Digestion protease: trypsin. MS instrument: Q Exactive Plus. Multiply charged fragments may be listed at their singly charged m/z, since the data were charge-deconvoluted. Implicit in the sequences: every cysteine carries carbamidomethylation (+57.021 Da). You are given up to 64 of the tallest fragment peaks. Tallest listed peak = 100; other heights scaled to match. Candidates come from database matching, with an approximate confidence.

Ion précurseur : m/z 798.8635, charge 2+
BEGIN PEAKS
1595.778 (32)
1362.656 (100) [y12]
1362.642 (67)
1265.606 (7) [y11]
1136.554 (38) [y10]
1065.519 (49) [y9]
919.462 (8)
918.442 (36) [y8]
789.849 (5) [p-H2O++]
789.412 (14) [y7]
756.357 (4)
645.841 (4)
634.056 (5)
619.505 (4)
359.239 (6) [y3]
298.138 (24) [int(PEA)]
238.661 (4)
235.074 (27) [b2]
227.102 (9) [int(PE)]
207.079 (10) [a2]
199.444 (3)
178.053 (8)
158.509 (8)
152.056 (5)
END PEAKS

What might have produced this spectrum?
M(ox)SPEAFEESVDAIR 0.99

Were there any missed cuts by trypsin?
It has none.